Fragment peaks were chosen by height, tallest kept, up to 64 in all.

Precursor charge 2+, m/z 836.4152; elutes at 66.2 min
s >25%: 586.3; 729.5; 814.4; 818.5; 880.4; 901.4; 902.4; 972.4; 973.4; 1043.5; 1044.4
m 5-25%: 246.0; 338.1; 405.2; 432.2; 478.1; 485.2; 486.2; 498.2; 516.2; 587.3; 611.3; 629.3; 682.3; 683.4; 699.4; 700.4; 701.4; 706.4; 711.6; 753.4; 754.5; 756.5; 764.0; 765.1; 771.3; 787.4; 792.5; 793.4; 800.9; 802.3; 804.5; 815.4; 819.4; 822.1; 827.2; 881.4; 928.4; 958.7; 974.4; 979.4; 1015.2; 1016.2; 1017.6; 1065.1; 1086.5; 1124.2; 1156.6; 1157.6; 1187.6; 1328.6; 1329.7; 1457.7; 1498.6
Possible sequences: {"TLEGDIAASDITFYR": 0.99}
Modified residues: none
Elemental formula: C74H114N18O26
Share of listed intensity explained: 65%
Bond coverage: 11 of 14
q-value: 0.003
Observed mass: 1670.816 Da
Specificity: one end was not made by the enzyme
Identified fragments: y2 = 338.1 | y3 = 485.2 | y4 = 586.3 | y5 = 699.4 | y6 = 814.4 | y7 = 901.4 | y8 = 972.4 | y9 = 1043.5 | y10 = 1156.6 | y12 = 1328.6 | y13 = 1457.7 | y13²⁺ = 729.5 | b5 = 516.2 | b6 = 629.3 | b7 = 700.4 | b8 = 771.3 | b11 = 1086.5 | b12 = 1187.6 | b5-H2O = 498.2 | b6-H2O = 611.3 | b8-H2O = 753.4 | b7-H2O or y5-NH3 = 682.3 | p-H2O²⁺ = 827.2 | y4+i = 587.3 | b7+i = 701.4 | b8-H2O+i = 754.5 | y6+i = 815.4 | y7+i = 902.4 | y9+i = 1044.4 | y10+i = 1157.6 | y12+i = 1329.7

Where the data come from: The digest was prepared with trypsin. MS2 spectra: CID, acquired on LTQ Orbitrap Velos. Low-resolution MS/MS; allow 0.5 m/z on fragment masses.